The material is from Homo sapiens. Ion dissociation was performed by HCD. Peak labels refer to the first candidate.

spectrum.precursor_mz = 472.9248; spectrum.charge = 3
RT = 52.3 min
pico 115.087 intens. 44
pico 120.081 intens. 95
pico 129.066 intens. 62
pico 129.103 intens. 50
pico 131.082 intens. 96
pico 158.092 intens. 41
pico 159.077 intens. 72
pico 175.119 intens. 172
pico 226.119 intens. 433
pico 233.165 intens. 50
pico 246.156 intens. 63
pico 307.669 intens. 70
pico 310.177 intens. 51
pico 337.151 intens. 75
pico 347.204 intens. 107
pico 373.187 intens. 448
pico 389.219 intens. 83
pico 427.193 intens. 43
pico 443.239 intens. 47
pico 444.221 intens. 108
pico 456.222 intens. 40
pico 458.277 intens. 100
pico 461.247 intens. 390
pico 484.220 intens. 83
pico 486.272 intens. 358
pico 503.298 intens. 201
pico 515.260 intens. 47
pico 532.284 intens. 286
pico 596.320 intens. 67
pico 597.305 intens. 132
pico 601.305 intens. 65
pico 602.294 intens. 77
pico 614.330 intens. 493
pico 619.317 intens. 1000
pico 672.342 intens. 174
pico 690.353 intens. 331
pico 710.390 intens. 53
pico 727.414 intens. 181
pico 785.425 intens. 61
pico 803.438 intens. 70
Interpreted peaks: [(175.119, "y1 +R"), (246.156, "y2 +A"), (347.204, "y3 +T"), (461.247, "y4 +N"), (532.284, "y5 +A"), (619.317, "y6 +S"), (690.353, "y7 +A"), (803.438, "y8 +L"), (226.119, "b2 +PQ"), (373.187, "b3 +F"), (486.272, "b4 +L"), (614.330, "b5 +Q"), (727.414, "b6 +L"), (158.092, "y1-17"), (443.239, "y4-18"), (444.221, "y4-17"), (515.260, "y5-17"), (601.305, "y6-18"), (602.294, "y6-17"), (672.342, "y7-18"), (785.425, "y8-18"), (597.305, "b5-17"), (710.390, "b6-17"), (458.277, "a4"), (131.082, "internal AS-28"), (159.077, "internal AS"), (389.219, "internal QFL"), (120.081, "imm. F")]
Proposed peptide: PQFLQLASANTAR
Estimated probability: 0.99
Mods: none | Elemental formula: C62H101N19O19 | Calculated mass: 1415.7521 Da | Precursor mass error: +0.3 ppm | Share of listed intensity explained: 87% | Protein match: STAM-binding protein (STAMBP, O95630) | Position in protein: 265-277 | Taxon: Homo sapiens